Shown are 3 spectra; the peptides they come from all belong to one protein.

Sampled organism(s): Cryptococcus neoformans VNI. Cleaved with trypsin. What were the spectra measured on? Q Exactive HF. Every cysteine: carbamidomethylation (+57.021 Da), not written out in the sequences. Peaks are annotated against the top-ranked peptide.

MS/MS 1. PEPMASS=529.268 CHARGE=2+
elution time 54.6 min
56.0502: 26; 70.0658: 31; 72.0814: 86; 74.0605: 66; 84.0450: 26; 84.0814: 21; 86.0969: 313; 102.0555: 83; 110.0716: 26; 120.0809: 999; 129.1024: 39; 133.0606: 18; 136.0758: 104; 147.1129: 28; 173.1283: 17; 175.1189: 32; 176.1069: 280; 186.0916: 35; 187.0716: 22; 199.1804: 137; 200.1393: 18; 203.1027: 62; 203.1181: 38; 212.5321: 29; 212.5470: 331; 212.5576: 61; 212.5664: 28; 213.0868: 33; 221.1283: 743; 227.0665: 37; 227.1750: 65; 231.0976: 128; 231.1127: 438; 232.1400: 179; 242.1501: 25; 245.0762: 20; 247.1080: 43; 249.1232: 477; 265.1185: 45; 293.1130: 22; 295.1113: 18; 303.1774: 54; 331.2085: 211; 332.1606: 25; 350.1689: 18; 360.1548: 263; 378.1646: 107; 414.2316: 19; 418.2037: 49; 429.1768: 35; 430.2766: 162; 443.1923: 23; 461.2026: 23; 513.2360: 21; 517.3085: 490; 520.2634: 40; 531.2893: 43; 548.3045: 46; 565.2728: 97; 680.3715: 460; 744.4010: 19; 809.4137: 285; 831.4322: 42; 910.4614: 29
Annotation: y1 +R (175.1189) | y2 +G (232.1400) | y3 +V (331.2085) | y4 +V (430.2766) | y5 +S (517.3085) | y6 +Y (680.3715) | y7 +E (809.4137) | y8 +T (910.4614) | b2 +FT (249.1232) | b3 +E (378.1646) | b2-H2O (231.1127) | b3-H2O (360.1548) | a2 (221.1283) | a3 (350.1689) | precursor-H2O^2 (520.2634) | internal TE-CO (203.1027) | internal TE-H2O (213.0868) | internal TE (231.0976) | internal EY-CO (265.1185) | internal EY (293.1130) | immonium V (72.0814) | immonium T (74.0605) | immonium E-H2O (84.0450) | immonium E (102.0555) | immonium F (120.0809) | immonium Y (136.0758)
Suggested sequence: FTEYSVVGR (0.99)

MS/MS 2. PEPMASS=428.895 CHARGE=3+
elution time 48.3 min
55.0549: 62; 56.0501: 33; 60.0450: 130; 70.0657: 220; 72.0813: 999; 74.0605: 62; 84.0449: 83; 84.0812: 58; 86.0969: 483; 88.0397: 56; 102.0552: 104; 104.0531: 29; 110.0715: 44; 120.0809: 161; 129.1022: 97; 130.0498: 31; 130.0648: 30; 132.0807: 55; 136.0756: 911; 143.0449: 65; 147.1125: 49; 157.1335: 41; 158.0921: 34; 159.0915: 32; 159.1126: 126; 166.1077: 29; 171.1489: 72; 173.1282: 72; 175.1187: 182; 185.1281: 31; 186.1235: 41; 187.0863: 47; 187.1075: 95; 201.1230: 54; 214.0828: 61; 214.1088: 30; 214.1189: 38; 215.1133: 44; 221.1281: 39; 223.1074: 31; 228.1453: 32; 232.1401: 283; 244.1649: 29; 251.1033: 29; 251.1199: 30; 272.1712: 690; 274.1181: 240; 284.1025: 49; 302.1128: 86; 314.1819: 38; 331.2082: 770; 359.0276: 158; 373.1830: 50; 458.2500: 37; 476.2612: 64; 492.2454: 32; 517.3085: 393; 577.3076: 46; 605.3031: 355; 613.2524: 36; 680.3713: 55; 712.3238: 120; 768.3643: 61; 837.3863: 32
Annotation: y1 +R (175.1187) | y2 +G (232.1401) | y3 +V (331.2082) | y3^2 (166.1077) | y5 +SV (517.3085) | y6 +Y (680.3713) | b2 +AR (228.1453) | b4 +FT (476.2612) | b5 +E (605.3031) | b6 +Y (768.3643) | y1-NH3 (158.0921) | y2-NH3 (215.1133) | y3-NH3 (314.1819) | b4-H2O (458.2500) | b7-H2O (837.3863) | a5 (577.3076) | internal SV-CO (159.1126) | internal SV (187.1075) | internal YS-CO (223.1074) | internal YS (251.1033) | immonium S (60.0450) | immonium V (72.0813) | immonium T (74.0605) | immonium E-H2O (84.0449) | immonium E (102.0552) | immonium F (120.0809) | immonium Y (136.0756)
Suggested sequence: ARFTEYSVVGR (0.99)

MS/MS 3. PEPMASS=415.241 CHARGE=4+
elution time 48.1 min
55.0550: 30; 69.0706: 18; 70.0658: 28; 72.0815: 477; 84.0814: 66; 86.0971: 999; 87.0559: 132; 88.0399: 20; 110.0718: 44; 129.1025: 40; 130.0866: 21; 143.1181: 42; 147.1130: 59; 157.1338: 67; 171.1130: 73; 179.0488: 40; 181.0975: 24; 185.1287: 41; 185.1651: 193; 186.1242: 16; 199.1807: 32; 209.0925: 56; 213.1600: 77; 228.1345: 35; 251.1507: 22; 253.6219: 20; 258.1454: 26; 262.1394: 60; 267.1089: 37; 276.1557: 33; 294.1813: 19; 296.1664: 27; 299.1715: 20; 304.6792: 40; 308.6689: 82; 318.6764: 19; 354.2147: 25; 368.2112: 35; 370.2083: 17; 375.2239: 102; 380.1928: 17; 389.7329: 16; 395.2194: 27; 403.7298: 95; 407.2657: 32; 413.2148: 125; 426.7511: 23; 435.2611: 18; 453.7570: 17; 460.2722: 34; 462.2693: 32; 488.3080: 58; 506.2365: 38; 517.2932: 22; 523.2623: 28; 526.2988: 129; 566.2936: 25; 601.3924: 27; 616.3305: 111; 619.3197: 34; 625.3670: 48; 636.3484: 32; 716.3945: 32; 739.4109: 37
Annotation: y1 +K (147.1130) | y2 +E (276.1557) | y3 +H (413.2148) | y4 +I (526.2988) | y5 +V (625.3670) | y6 +N (739.4109) | y6^2 (370.2083) | y7^2 +L (426.7511) | y8^2 +A (462.2693) | b5 (523.2623) | b6 +I (636.3484) | b6^2 (318.6764) | b7^2 +V (368.2112) | b8^2 +A (403.7298) | b9^2 +L (460.2722) | b10^2 +N (517.2932) | y1-H2O (129.1025) | y1-NH3 (130.0866) | y2-H2O (258.1454) | y8-NH3^2 (453.7570) | b5-NH3 (506.2365) | b5-NH3^2 (253.6219) | b6-NH3 (619.3197) | b8-NH3^2 (395.2194) | internal VA-CO (143.1181) | internal AL-CO (157.1338) | internal VA (171.1130) | internal AL (185.1287) | internal IV-CO (185.1651) | internal IV (213.1600) | internal LN (228.1345) | internal IH (251.1507) | internal HE (267.1089) | internal ALN (299.1715) | internal IHE (380.1928) | immonium V (72.0815) | immonium K-NH3 (84.0814) | immonium L/I (86.0971) | immonium N (87.0559) | immonium H (110.0718)
Suggested sequence: KAHGEIVALNVIHEK (0.99)

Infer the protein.
60S ribosomal protein L20 (CNAG_04726, J9VTC1).

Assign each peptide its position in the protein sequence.
ARFTEYSVVGR (2-12), FTEYSVVGR (4-12), KAHGEIVALNVIHEK (53-67).

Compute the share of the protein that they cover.
That is 26 of 172 residues, so 15%.